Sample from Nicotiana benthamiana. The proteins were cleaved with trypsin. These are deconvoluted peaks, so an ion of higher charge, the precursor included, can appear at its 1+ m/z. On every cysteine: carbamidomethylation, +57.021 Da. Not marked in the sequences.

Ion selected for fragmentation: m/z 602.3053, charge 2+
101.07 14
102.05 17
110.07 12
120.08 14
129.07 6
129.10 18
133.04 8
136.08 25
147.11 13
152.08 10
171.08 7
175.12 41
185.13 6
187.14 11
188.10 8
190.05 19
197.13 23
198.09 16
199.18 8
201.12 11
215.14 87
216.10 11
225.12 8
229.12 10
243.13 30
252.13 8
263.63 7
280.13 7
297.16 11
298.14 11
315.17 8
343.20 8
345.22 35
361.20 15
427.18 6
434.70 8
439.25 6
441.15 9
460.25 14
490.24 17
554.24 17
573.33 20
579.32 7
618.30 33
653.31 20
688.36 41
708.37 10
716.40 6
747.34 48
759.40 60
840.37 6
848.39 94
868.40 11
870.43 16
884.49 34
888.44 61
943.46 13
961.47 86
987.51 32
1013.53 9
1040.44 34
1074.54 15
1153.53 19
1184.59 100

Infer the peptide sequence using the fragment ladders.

The precursor at m/z 602.3053, charge 2+, has a neutral mass of 1202.596 Da.

y series, read from the C-terminus, starting from water plus a proton (19.018):
y1 175.12: +156.10 = R
y2 361.20: +186.08 = W
y3 490.24: +129.04 = E
y4 618.30: +128.06 = Q
y5 747.34: +129.04 = E
y6 848.39: +101.05 = T
y7 961.47: +113.08 = L/I
Final y -> MH+: 242.13 = a gap that fits E + L/I, or K + N (order open)

From these steps alone: [242.13 Da]LTEQEWR. Read L as L or I.

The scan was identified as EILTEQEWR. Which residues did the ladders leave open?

Gap 242.13 -> EI (242.127)
Its calculated mass is 1202.593 Da, and the precursor gives 1202.596.

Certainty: very strong, 99%
Ions assigned: 101.07: Q immonium, 102.05: a1+, 175.12: y1+, 215.14: a2+, 225.12: b2-H2O+, 243.13: b2+, 361.20: y2+, 439.25: b4-H2O+, 490.24: y3+, 618.30: y4+, 747.34: y5+, 848.39: y6+, 943.46: y7-H2O+, 961.47: y7+